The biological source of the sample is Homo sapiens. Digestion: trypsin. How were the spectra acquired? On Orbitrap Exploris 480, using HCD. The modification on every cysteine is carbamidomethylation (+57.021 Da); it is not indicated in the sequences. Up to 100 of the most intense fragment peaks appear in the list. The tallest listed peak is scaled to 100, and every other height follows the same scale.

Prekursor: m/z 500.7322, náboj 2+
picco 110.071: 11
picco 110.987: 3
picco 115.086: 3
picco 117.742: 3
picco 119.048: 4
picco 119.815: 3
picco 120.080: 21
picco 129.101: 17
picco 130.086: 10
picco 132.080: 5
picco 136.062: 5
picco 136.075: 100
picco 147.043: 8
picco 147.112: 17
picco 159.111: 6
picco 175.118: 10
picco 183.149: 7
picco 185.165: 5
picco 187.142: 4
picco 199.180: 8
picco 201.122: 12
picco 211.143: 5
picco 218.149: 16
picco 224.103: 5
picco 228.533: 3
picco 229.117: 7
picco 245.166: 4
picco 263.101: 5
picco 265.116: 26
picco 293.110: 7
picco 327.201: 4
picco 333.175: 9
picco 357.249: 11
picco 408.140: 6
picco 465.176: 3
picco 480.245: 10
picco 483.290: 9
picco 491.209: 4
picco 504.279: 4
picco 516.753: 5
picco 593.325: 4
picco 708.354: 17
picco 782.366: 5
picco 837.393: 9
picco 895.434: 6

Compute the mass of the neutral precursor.
By the relation M = (m/z − 1.00728) × 2, M is 999.450 Da.

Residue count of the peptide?
8 amino acid residues.

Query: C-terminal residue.
K (lysine).

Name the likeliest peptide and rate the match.
YEDIFDAK
Confidence in the match: 0.99

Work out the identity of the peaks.
F immonium (120.080), y1-18 (129.101), y1-17 (130.086), Y immonium (136.075), y1 (147.112), y2-17 (201.122), y2 (218.149), int. DI (229.117), int. FD (263.101), a2 (265.116), b2 (293.110), y3 (333.175), b3 (408.140), y4 (480.245), int. DIFD (491.209), y5 (593.325), y6 (708.354), y7 (837.393)

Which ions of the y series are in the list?
y1, y2, y3, y4, y5, y6 and y7.